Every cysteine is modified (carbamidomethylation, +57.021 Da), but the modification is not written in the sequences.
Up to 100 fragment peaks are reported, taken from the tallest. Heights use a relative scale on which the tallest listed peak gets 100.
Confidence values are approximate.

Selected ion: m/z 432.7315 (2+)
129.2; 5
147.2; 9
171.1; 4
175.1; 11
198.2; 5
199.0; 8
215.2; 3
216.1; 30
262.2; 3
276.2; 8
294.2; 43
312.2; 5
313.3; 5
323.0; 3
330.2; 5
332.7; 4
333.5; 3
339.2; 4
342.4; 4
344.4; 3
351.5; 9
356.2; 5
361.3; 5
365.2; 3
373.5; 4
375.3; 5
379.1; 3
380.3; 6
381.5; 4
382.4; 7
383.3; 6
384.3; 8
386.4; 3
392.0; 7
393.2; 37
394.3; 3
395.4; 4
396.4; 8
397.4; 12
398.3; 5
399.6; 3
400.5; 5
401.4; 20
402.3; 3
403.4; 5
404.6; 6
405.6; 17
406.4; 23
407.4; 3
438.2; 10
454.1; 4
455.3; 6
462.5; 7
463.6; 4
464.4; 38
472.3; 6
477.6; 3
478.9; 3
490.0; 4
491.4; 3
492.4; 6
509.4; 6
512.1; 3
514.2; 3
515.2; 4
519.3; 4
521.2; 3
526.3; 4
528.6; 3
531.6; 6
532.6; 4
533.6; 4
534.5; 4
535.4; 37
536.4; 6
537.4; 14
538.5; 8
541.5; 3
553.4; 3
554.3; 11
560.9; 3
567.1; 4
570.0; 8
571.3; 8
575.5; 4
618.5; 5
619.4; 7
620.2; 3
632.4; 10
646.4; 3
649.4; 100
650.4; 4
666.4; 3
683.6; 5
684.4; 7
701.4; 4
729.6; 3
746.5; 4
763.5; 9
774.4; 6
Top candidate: TNNAAVFK - very strong
PTMs: none; Molecular formula: C38H61N11O12; Bond coverage: 7 of 7; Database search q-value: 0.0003
What each peak is:
| m/z | ion |
|---|---|
| 129.2 | y1-H2O |
| 147.2 | y1 |
| 198.2 | b2-H2O |
| 216.1 | b2 |
| 276.2 | y2-H2O |
| 294.2 | y2 |
| 312.2 | b3-H2O |
| 313.3 | b3-NH3 |
| 330.2 | b3 |
| 375.3 | y3-H2O |
| 384.3 | b4-NH3 |
| 393.2 | y3 |
| 394.3 | y3+i |
| 455.3 | b5-NH3 |
| 464.4 | y4 |
| 472.3 | b5 |
| 535.4 | y5 |
| 536.4 | y5+i |
| 553.4 | b6-H2O |
| 554.3 | b6-NH3 |
| 571.3 | b6 |
| 632.4 | y6-NH3 |
| 649.4 | y6 |
| 650.4 | y6+i |
| 701.4 | b7-NH3 |
| 746.5 | y7-NH3 |
| 763.5 | y7 |

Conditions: The study covers Mus musculus and Rattus norvegicus. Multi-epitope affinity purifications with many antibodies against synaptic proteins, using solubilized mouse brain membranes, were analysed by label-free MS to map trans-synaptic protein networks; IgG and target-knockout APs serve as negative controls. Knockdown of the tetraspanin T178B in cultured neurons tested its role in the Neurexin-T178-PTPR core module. Recorded for this sample: material: brain membrane fraction; genotype: NRX3 knockout; treatment: affinity purification with anti-NRX3; method: Orbitrap Elite, CID top10. The digest was prepared with trypsin. The fragments were produced by CID. Expect fragment mass errors of up to 0.5 m/z.